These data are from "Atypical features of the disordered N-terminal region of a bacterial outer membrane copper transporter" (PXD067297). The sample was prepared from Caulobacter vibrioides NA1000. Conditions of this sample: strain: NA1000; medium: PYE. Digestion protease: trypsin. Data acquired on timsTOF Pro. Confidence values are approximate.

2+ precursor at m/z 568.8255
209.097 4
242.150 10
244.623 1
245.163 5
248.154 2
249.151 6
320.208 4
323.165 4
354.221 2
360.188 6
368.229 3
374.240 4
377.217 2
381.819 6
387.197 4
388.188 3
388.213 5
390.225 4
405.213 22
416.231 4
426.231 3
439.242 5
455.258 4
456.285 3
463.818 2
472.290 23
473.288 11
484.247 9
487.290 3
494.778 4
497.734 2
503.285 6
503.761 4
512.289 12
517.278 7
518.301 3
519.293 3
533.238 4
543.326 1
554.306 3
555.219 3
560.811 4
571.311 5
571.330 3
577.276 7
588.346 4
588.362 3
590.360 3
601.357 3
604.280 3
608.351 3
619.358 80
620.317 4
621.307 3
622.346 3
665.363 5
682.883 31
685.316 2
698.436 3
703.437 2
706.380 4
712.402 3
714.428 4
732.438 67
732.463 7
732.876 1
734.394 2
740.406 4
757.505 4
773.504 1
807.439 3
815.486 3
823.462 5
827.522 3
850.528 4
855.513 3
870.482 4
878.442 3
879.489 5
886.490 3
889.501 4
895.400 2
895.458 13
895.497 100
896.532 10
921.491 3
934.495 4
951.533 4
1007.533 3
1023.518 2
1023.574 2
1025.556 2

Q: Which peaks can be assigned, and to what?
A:
  895.497 y7
  619.358 y5
  732.438 y6
  472.290 y4
  405.213 b3
  512.289 y8++
  242.150 b2
  503.285 y8-H2O++
  665.363 b5
  439.242 y7-H2O++
  714.428 y6-H2O
  387.197 b3-H2O
  455.258 y4-NH3
  368.229 y3-NH3
  518.301 b4
  601.357 y5-H2O
  388.188 b3-NH3
  377.217 a3
  734.394 b6-H2O
  1023.574 y8

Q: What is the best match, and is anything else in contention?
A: LQYLFSPLR
Certainty: very strong

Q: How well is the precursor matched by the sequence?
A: Against the calculated m/z of 568.8268, the error is -2.2 ppm.

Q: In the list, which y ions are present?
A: y4, y5, y6, y7 and y8.

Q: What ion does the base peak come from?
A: m/z 895.497 is labelled y7, which refers to the last 7 residues (YLFSPLR), charge 1+.

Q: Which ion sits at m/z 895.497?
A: m/z 895.497 is assigned as y7, that is, the last 7 residues (YLFSPLR), charge 1+.